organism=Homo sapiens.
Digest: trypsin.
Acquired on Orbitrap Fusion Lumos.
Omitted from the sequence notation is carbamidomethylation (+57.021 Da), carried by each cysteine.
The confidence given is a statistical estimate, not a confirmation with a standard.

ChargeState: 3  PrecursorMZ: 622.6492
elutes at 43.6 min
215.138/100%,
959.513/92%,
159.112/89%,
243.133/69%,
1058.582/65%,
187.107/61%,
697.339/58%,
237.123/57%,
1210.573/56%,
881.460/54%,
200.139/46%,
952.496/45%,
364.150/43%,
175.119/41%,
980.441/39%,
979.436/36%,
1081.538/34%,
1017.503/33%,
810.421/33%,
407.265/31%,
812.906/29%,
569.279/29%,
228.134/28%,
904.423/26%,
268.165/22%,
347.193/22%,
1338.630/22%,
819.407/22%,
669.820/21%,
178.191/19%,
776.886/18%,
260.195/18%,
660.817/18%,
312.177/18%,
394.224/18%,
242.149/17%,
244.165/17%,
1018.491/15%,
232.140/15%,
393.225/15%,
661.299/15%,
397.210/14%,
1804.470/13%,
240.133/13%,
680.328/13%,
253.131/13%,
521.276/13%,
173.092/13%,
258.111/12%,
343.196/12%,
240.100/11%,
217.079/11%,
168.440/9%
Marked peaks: y1 +R 175.119, y2 +H 312.177, y4 +QE 569.279, y5 +Q 697.339, y6 +I 810.421, y7 +A 881.460, y8 +A 952.496, y9 +E 1081.538, y10 +E 1210.573, y11 +Q 1338.630, y11^2 669.820, y13^2 +TL 776.886, b2 +LE 243.133, y11-18^2 660.817, y11-17^2 661.299, b4-18 397.210, a2 215.138, internal-TLQ 343.196
Potential peptides:
- LEATLQEEAAIQQEHR - 99%
Modifications: none
Molecular formula: C78H128N24O29
Theoretical neutral mass: 1864.9279 Da
Precursor error: -1.1 ppm
Matched intensity: 40%
Cleavages seen: 12 of 15
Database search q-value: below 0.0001
Protein's organism: Homo sapiens
Residues whose order the peaks leave open: L1-E2, T4-L5, Q13-E14